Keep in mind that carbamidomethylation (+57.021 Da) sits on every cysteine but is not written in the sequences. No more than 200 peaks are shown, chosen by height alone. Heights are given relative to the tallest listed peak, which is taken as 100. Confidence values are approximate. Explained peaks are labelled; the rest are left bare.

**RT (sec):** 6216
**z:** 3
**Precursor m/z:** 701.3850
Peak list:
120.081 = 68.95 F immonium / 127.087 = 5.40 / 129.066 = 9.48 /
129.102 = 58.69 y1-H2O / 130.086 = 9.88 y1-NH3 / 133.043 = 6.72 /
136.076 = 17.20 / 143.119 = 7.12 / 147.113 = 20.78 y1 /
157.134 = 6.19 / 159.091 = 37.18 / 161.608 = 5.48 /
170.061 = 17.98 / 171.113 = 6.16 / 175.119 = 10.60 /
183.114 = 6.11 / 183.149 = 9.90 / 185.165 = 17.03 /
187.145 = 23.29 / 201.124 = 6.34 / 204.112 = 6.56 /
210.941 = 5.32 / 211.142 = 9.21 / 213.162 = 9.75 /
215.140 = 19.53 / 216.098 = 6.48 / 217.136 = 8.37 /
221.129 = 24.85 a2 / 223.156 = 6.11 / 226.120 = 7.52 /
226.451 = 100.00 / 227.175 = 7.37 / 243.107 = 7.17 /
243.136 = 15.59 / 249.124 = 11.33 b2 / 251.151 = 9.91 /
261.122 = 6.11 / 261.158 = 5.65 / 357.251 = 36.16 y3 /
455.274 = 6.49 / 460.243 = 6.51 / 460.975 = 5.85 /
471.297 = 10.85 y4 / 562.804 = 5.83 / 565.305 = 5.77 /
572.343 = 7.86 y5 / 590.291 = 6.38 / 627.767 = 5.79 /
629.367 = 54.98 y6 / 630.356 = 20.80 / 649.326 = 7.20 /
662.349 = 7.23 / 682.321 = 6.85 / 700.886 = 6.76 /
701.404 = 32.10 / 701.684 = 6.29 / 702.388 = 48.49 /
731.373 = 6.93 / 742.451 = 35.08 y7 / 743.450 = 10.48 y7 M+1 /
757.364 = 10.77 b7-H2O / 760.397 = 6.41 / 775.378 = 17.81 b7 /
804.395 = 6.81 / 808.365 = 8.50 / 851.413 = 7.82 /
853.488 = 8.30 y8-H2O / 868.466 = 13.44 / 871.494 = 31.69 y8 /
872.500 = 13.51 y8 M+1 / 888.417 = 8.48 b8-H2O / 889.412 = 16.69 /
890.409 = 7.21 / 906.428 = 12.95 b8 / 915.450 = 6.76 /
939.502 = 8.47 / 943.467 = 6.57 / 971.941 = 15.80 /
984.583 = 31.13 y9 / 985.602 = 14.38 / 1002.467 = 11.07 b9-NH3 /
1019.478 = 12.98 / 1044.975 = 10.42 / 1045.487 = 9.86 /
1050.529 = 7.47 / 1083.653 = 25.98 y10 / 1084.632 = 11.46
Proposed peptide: TFNGLNQMIVIELGTNPLK - 99%
Modified residues: none; Chemical formula: C94H156N24O28S; Mass error: +4.3 ppm; Matched intensity: 40%; Backbone bonds with an ion: 12 of 18; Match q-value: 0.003; Organism: Homo sapiens; Observed mass: 2101.133 Da

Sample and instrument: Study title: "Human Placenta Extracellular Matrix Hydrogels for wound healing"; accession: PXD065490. Species: Homo sapiens. Conditions of this sample: material: decellularized placental extracellular matrix. Protease: trypsin. Instrument used: Orbitrap Exploris 480.